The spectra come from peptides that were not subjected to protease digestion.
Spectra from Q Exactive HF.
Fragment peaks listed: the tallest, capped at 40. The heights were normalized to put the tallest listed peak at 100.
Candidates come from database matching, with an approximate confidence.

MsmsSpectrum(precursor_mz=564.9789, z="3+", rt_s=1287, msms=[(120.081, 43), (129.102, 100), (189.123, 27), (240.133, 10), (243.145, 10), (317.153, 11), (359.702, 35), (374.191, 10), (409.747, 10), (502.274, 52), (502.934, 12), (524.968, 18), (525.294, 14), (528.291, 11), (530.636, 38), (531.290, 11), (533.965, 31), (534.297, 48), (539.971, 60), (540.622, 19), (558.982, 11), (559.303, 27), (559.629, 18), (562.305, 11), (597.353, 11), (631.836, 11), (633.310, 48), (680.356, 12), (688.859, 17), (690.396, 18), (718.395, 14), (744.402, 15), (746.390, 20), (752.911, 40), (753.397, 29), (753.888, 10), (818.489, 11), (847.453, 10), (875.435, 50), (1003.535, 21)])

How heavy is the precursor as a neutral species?
The m/z less the proton mass (1.00728), all multiplied by 3, is 1691.915 Da.

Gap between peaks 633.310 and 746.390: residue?
The separation is 113.080, consistent with leucine or isoleucine (L/I) at residue mass 113.084.

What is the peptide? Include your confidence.
FSRQNIEKKMNKLG
P(correct): 99%

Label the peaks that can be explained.
- 189.123: y2
- 562.305: y5
- 690.396: y6
- 818.489: y7
- 409.747: y7++
- 633.310: b5
- 317.153: b5++
- 746.390: b6
- 875.435: b7
- 1003.535: b8
- 502.274: b8++
- 631.836: b10++
- 688.859: b11++
- 752.911: b12++
- 680.356: b11-NH3++
- 744.402: b12-NH3++
- 718.395: a6
- 558.982: parent-H2O+++
- 559.303: parent-NH3+++
- 243.145: NK internal
- 120.081: immonium F

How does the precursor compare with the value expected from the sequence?
Calc. m/z 564.9786, error +0.4 ppm.

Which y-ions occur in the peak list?
y2, y5, y6 and y7.

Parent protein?
Caveolae-associated protein 2 (CAVIN2, O95810), residues 246 to 259.

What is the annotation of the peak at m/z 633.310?
The peak at m/z 633.310 is assigned to b5, which represents the first 5 residues (FSRQN), charge 1+.